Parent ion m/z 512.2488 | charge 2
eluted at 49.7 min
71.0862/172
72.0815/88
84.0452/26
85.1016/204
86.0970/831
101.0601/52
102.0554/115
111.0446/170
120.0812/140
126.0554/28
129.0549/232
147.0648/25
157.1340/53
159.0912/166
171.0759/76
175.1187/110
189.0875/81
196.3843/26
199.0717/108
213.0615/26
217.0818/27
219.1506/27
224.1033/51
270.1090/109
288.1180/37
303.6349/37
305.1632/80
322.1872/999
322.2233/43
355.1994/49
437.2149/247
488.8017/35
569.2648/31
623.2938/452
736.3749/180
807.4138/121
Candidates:
#1 ESALWDFR, 99%
Chemical formula: C47H66N12O14; Calculated monoisotopic mass: 1022.4821 Da; Matched intensity: 74%; Backbone bonds with an ion: 6 of 7; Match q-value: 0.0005; Stretches of unproven order: E1-S2
Matched peaks: imm E-H2O (84.0452), imm L/I (86.0970), a1 (102.0554), imm F (120.0812), imm W (159.0912), y1 (175.1187), a2 (189.0875), b2-H2O (199.0717), b2 (217.0818), b3-H2O (270.1090), b3 (288.1180), y4-NH3++ (303.6349), y2-NH3 (305.1632), y2 (322.1872), y3 (437.2149), y4 (623.2938), y5 (736.3749), y6 (807.4138)

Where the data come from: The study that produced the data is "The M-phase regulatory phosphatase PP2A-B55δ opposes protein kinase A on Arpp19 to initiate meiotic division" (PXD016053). Sample: Xenopus laevis. Protease: trypsin. Measured on Q Exactive Plus.